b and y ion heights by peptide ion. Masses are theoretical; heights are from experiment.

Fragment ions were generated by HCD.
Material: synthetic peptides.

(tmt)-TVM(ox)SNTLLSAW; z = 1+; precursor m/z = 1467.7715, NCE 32
331.22 34 b(1)
430.29 56 b(2)
577.32 27 b(3)
664.35 14 b(4)
778.40 29 b(5)
879.44 64 b(6)
992.53 100 b(7)
1105.61 93 b(8)
1192.64 58 b(9)
1263.68 24 b(10)

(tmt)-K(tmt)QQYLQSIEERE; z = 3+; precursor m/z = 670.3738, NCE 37
148.06 13 y(1)
294.22 23 b(1)²⁺
304.16 56 y(2)
358.25 30 b(2)²⁺
422.28 100 b(3)²⁺
433.20 68 y(3)
503.81 75 b(4)²⁺
560.35 66 b(5)²⁺
562.25 14 y(4)
587.43 22 b(1)
624.38 66 b(6)²⁺
667.90 66 b(7)²⁺
675.33 10 y(5)
715.49 9 b(2)
724.44 11 b(8)²⁺
762.36 40 y(6)
788.96 33 b(9)²⁺
843.55 11 b(3)
853.48 21 b(10)²⁺
890.42 28 y(7)
1003.51 25 y(8)
1006.61 7 b(4)
1166.57 26 y(9)
1294.63 9 y(10)

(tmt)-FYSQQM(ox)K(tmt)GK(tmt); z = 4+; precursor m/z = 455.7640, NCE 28
376.28 15 y(1)
395.78 53 y(3)²⁺
433.30 29 y(2)
469.30 51 y(4)²⁺
533.33 60 y(5)²⁺
540.30 100 b(2)
597.36 6 y(6)²⁺
627.33 14 b(3)
640.87 12 y(7)²⁺
755.39 5 b(4)

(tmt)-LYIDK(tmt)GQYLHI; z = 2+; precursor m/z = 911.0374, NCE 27
269.16 25 y(2)
343.25 9 b(1)
382.24 5 y(3)
506.32 5 b(2)
619.40 3 b(3)
720.42 13 b(8)²⁺
734.43 24 b(4)
739.91 4 y(10)²⁺
776.96 58 b(9)²⁺
845.49 100 b(10)²⁺
1087.65 17 y(7)
1091.69 3 b(5)
1202.67 3 y(8)
1315.76 3 y(9)
1439.83 5 b(8)
1478.82 5 y(10)
1552.91 7 b(9)

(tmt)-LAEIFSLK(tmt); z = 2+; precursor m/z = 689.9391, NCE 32
343.25 78 b(1)
376.28 56 y(1)
414.29 48 b(2)
489.36 23 y(2)
543.33 100 b(3)
576.39 53 y(3)
656.42 69 b(4)
723.46 85 y(4)
803.49 38 b(5)
836.54 54 y(5)
890.52 27 b(6)
965.59 44 y(6)
1003.60 19 b(7)
1036.62 96 y(7)